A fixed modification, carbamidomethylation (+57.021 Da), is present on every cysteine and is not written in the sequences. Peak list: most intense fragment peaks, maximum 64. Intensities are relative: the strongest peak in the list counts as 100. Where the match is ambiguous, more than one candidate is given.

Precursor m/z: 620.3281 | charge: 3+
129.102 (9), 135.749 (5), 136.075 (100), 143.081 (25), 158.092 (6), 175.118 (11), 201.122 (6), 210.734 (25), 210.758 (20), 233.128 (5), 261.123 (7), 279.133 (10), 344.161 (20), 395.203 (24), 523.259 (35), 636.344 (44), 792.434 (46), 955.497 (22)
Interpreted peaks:
y1 +R	175.118
y3 +GY	395.203
y4 +Q	523.259
y5 +I	636.344
y7 +GV	792.434
y8 +Y	955.497
b2 +AA	143.081
y1-NH3	158.092
internal TV	201.122
internal PY-CO	233.128
internal PY	261.123
Imm-Y	136.075
Candidate: AATPYTVSIYGVIQGYR - 90%
Modifications: none
Calculated mass: 1857.9625 Da
Precursor mass error: -0.0 ppm
Explained intensity: 79%
Protein's organism: Homo sapiens
Observed mass: 1857.962 Da
Residues the ladder does not order: T3-I9, G11-V12, G15-Y16

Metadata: organism=Homo sapiens. Digested with trypsin. Fragment spectra were generated by HCD and measured on Q Exactive HF.